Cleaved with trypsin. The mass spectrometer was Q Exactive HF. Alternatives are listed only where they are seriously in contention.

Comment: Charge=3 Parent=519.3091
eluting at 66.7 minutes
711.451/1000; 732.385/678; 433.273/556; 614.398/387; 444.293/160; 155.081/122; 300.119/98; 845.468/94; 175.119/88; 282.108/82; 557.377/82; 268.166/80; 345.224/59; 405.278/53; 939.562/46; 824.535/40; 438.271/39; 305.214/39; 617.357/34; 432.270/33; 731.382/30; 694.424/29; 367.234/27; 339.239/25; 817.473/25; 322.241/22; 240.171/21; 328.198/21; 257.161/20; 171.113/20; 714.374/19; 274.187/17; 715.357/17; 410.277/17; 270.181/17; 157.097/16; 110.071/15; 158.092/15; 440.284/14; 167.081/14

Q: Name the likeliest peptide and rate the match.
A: [+304.2071]-QPSDLPGIVAVR
Confidence: firm, 99%
Alternatives: n/a

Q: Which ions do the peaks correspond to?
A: 155.081 [int. PG], 158.092 [y1-17], 171.113 [int. GI], 175.119 [y1], 257.161 [y2-17], 268.166 [int. LPG], 270.181 [int. GIV], 274.187 [y2], 282.108 [int. PSD-18], 300.119 [int. PSD], 305.214 [tag ion], 328.198 [y3-17], 345.224 [y3], 367.234 [int. PGIV], 405.278 [a1], 433.273 [b1], 438.271 [int. PGIVA], 444.293 [y4], 557.377 [y5], 614.398 [y6], 617.357 [b3], 694.424 [y7-17], 711.451 [y7], 714.374 [b4-18], 715.357 [b4-17], 732.385 [b4], 817.473 [a5], 824.535 [y8], 845.468 [b5], 939.562 [y9]